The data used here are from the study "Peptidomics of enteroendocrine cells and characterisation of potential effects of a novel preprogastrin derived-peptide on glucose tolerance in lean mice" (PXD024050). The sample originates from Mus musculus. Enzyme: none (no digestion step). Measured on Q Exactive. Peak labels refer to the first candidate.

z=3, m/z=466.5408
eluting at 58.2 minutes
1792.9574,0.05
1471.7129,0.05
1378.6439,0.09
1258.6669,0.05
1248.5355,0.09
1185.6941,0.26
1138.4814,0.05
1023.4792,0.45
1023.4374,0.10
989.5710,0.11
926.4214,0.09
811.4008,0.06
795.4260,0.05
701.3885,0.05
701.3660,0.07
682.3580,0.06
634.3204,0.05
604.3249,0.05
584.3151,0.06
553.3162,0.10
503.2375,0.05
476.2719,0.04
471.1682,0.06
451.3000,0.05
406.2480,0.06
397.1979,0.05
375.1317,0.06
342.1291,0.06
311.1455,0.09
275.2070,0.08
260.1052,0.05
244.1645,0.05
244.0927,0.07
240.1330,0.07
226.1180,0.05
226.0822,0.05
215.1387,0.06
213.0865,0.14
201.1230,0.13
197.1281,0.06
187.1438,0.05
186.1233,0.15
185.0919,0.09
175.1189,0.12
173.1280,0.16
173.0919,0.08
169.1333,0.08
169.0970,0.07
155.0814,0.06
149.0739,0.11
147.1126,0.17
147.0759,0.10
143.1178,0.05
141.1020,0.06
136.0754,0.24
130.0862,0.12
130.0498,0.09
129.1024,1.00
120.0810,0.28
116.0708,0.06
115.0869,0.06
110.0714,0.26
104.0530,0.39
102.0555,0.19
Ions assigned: 147.11 y1, 275.21 y2, 406.25 y3, 553.32 y4, 682.36 y5, 811.40 y6, 926.42 y7, 1023.48 y8, 260.11 b2, 375.13 b3, 129.10 y1-H2O, 130.09 y1-NH3, 397.20 y6-H2O++, 503.24 y8-H2O++, 342.13 internal PDE, 471.17 internal PDEE, 102.06 immonium E, 104.05 immonium M, 120.08 immonium F
Suggested sequence: MQDPDEEFMKK
Match confidence: 0.99
Other candidates: none
Formula: C59H92N14O21S2
Calculated monoisotopic mass: 1396.6003 Da
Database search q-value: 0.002
From protein: PDZ and LIM domain protein 7 (Pdlim7, Q3TJD7)
Taxon: Mus musculus
Neutral mass: 1396.601 Da